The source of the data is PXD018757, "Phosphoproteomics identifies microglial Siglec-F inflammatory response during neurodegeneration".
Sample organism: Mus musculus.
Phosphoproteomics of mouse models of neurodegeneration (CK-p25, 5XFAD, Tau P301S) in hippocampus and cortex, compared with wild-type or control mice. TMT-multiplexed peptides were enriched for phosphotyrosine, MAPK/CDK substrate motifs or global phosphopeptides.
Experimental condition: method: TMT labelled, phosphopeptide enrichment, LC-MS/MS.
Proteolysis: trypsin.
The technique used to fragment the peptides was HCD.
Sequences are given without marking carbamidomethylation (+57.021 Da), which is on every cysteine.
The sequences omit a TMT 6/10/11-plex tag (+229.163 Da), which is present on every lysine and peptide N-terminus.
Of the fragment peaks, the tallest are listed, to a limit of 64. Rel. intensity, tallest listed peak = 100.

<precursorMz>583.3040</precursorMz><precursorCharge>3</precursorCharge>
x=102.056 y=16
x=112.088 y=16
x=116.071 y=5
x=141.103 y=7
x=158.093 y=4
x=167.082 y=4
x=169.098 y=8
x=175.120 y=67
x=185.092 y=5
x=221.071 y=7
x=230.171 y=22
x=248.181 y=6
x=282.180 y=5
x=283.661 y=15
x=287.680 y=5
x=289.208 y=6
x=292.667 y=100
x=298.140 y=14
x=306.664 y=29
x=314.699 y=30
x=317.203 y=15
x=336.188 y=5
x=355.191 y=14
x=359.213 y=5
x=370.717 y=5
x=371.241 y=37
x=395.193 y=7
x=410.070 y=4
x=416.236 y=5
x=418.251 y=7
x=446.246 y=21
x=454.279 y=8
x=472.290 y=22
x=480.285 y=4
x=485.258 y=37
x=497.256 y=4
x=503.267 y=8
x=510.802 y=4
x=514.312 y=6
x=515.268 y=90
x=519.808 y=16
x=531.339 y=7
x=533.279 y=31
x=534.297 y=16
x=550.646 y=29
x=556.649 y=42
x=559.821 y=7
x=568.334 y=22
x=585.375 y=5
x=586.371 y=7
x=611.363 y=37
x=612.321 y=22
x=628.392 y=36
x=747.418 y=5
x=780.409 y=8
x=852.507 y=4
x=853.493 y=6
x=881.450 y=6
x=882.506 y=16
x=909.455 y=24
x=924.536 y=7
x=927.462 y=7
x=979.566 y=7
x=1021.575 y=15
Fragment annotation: [(175.120, "y1"), (531.339, "y4"), (628.392, "y5"), (314.699, "y5++"), (371.241, "y6++"), (519.808, "y9++"), (568.334, "y10++"), (317.203, "b1"), (446.246, "b2"), (158.093, "y1-NH3"), (514.312, "y4-NH3"), (611.363, "y5-NH3"), (852.507, "y7-H2O"), (853.493, "y7-NH3"), (924.536, "y8-NH3"), (1021.575, "y9-NH3"), (510.802, "y9-H2O++"), (559.821, "y10-NH3++"), (515.268, "b3-H3PO4"), (612.321, "b4-H3PO4"), (780.409, "b6-H3PO4"), (909.455, "b7-H3PO4"), (289.208, "a1"), (418.251, "a2"), (550.646, "precursor-H3PO4+++"), (141.103, "internal PA-CO"), (167.082, "internal PS-H2O"), (169.098, "internal PA"), (185.092, "internal PS"), (298.140, "internal PAE"), (395.193, "internal PPAE"), (454.279, "internal PSLR"), (102.056, "imm. E"), (112.088, "imm. R-NH3"), (230.171, "whole tag")]
Possible sequences:
- SES[Phospho]PPAELPSLRR (0.99)
Chemical formula: C69[13C]4H124N20[15N]O26P | Theoretical neutral mass: 1746.8869 Da | Precursor error: +1.9 ppm | Explained intensity: 60% | Bonds covered: 8 of 12 | Precursor neutral mass: 1746.890 Da